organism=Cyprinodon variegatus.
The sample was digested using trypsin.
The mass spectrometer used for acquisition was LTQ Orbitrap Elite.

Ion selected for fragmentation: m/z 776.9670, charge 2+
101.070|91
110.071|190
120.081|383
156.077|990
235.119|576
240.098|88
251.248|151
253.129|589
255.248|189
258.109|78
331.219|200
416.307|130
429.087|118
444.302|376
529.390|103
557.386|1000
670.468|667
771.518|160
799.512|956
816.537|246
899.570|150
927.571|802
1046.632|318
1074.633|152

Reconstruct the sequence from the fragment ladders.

Precursor (2+) at m/z 776.9670: neutral mass 1551.919 Da.

b series, N-terminal end first, starting from the mass of a proton (1.007):
b1 331.219: +330.212 = T with the terminal +229.16
b2 444.302: +113.083 = L/I
b3 557.386: +113.084 = L/I
b4 670.468: +113.082 = L/I
b5 799.512: +129.044 = E
b6 927.571: +128.059 = Q
b7 1074.633: +147.062 = F
Taking water and the last b ion from MH+ leaves 460.28 = residues left unassigned

These singly charged ions give only part of the sequence: (+229.16)-TLLLEQF{460.28}. Read L as L or I.

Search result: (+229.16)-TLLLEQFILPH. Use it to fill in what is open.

Gap 460.28 -> ILPH (460.280)
The peptide's calculated mass is 1551.923 Da.

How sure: 99%
Peak assignments: immonium Q 101.070, immonium H 110.071, immonium F 120.081, y1 156.077, y2-H2O 235.119, int(EQ-H2O) 240.098, y2 253.129, int(EQ) 258.109, b1 331.219, a2 416.307, b2 444.302, a3 529.390, b3 557.386, b4 670.468, a5 771.518, b5 799.512, a6 899.570, b6 927.571, b7 1074.633